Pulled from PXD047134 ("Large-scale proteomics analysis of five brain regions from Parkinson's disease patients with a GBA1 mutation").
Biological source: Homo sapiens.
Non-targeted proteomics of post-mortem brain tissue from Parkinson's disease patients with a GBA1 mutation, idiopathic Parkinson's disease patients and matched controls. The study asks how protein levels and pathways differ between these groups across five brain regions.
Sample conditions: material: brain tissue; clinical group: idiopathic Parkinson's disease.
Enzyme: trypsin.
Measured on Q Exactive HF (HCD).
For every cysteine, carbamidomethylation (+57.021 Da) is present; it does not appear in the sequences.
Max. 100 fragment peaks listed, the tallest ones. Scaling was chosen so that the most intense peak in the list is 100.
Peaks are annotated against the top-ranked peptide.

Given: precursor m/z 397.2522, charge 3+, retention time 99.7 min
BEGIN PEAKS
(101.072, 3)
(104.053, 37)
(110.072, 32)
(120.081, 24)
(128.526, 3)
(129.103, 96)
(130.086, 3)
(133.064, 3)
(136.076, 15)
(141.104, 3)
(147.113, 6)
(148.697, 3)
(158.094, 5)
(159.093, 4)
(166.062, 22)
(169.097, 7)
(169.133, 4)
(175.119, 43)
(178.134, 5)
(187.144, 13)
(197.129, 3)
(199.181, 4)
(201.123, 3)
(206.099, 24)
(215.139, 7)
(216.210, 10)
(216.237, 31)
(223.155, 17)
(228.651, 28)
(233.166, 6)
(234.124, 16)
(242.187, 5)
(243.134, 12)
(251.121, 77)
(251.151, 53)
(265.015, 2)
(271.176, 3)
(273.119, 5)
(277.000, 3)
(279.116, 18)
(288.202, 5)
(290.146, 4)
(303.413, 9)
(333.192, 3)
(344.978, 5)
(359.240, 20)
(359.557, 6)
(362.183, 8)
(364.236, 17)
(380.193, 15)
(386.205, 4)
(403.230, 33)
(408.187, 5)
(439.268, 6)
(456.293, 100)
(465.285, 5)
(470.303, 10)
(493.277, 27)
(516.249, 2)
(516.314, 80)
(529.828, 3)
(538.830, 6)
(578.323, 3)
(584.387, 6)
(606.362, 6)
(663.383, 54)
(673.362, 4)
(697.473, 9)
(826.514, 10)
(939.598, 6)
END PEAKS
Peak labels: 175.119 = y1 +R, 288.202 = y2 +I, 359.240 = y3 +A, 456.293 = y4 +P, 228.651 = y4^2, 584.387 = y5 +K, 697.473 = y6 +I, 826.514 = y7 +E, 939.598 = y8 +L, 470.303 = y8^2, 538.830 = y9^2 +H, 359.557 = y9^3, 251.151 = b2 +IH, 364.236 = b3 +L, 493.277 = b4 +E, 606.362 = b5 +I, 158.094 = y1-17, 271.176 = y2-17, 439.268 = y4-17, 529.828 = y9-18^2, 223.155 = a2, 465.285 = a4, 362.183 = int(HLE-18), 380.193 = int(HLE), 110.072 = imm(H)
Likeliest peptide: IHLEIKPAIR
Reliability: very high, 99%
Mods: none
Elemental formula: C55H96N16O13
Matched intensity: 39%
Backbone bonds with an ion: 9 of 9
Measured neutral mass: 1188.735 Da
Specificity: one end was not made by the enzyme
Order not fixed by the main ion series: none